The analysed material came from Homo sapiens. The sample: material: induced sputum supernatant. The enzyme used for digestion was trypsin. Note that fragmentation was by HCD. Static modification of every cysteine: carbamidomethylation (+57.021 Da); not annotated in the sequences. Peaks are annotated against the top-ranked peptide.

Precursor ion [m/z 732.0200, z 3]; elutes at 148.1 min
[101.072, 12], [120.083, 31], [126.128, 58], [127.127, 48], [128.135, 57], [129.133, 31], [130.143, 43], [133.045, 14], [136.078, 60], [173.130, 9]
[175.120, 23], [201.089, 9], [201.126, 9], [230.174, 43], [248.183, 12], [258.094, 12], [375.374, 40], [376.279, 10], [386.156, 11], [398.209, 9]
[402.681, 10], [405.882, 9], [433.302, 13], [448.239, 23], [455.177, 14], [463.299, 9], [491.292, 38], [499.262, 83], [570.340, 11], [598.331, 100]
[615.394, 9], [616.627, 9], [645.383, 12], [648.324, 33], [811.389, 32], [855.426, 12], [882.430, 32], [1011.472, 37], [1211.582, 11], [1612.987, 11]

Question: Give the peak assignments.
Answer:
- 175.120: y1
- 448.239: y3
- 648.324: y5
- 811.389: y6
- 882.430: y7
- 1011.472: y8
- 1211.582: y10
- 499.262: b4
- 598.331: b5
- 855.426: b7
- 570.340: a5
- 173.130: SL-CO internal
- 201.089: EA internal
- 201.126: SL internal
- 258.094: PC internal
- 386.156: PCQ internal
- 101.072: Imm-Q
- 133.045: Imm-C(cam)
- 136.078: Imm-Y

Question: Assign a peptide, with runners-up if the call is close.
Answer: [+43.0058]-GRLEVPCQSLEAYAELCR - almost certain, 99%